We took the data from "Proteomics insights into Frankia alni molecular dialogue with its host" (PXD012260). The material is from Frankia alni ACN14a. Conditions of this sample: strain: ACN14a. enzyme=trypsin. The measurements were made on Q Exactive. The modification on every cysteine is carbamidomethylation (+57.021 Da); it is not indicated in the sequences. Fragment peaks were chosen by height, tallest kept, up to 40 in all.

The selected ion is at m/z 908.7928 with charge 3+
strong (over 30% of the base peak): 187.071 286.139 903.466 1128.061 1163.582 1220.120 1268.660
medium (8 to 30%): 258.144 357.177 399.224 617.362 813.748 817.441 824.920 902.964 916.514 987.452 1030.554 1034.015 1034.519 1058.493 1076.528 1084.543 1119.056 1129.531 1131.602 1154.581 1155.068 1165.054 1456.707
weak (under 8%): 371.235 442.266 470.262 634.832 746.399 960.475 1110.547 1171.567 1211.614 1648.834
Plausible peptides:
* GEVIASTFDRPPADHTNVAELSIER	0.99
Calculated mass: 2723.3515 Da; Precursor mass error: +1.9 ppm; Intensity explained: 87%; Cleavages seen: 16 of 24; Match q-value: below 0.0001; Taxon: Frankia alni; Measured neutral mass: 2723.357 Da
Peaks accounted for: y5 (617.36); y6 (746.40); y7 (817.44); y8 (916.51); y9 (1030.55); y10 (1131.60); y11 (1268.66); y11^2 (634.83); y15 (1648.83); y15^2 (824.92); y16^2 (902.96); y17^2 (960.48); y18^2 (1034.02); y19^2 (1084.54); y20^2 (1128.06); y21^2 (1163.58); y22^2 (1220.12); y22^3 (813.75); b2 (187.07); b3 (286.14); b4 (399.22); b5 (470.26); b10 (1076.53); b14 (1456.71); y20-H2O^2 (1119.06); y21-NH3^2 (1155.07); y22-NH3^2 (1211.61); a3 (258.14); a5 (442.27); y16^2 isotope (903.47); y18^2 isotope (1034.52)